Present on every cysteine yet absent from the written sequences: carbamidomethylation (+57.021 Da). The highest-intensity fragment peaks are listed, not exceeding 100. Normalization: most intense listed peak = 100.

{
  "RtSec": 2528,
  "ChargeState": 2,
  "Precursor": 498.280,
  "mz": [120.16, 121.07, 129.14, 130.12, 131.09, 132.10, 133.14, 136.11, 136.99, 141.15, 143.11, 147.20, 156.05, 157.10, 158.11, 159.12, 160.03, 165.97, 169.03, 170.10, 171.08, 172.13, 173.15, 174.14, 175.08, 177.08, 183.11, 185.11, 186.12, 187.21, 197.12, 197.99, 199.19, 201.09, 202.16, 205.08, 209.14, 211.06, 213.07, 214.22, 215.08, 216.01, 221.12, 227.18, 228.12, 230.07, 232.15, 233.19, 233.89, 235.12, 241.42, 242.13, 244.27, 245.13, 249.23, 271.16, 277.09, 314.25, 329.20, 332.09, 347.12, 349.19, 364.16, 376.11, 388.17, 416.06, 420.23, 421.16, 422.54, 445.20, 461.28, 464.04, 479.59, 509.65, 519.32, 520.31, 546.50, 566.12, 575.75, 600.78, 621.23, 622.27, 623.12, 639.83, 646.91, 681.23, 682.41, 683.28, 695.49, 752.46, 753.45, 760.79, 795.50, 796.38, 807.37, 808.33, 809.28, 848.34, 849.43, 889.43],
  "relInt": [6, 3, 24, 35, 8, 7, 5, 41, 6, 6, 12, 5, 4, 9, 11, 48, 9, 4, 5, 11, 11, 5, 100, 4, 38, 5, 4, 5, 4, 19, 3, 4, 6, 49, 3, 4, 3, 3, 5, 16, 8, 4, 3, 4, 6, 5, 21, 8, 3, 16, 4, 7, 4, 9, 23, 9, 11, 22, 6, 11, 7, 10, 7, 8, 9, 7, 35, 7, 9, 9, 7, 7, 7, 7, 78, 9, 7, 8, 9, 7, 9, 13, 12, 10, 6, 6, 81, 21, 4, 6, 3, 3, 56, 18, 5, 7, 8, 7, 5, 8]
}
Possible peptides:
1. SLLYVASSR (firm, 99%)
Elemental formula: C44H74N12O14; Explained intensity: 47%; Bonds covered: 6 of 8; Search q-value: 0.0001; Species: Mycolicibacterium smegmatis; Precursor neutral mass: 994.545 Da
Fragment assignments: [(173.15, "a2"), (682.41, "y6"), (519.32, "y5"), (795.50, "y7"), (201.09, "b2"), (136.11, "immonium Y"), (175.08, "y1"), (420.23, "y4"), (314.25, "b3"), (683.28, "y6 iso1"), (796.38, "y7 iso1"), (158.11, "y1-NH3"), (349.19, "y3"), (157.10, "y1-H2O"), (520.31, "y5 iso1"), (245.13, "y2-NH3"), (421.16, "y4 iso1"), (183.11, "b2-H2O")]

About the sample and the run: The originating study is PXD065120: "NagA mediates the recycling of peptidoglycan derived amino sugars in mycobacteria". The sample derives from Mycolicibacterium smegmatis. The enzyme used for digestion was trypsin. Measured on Orbitrap Fusion. Low-resolution MS/MS; allow 0.5 m/z on fragment masses.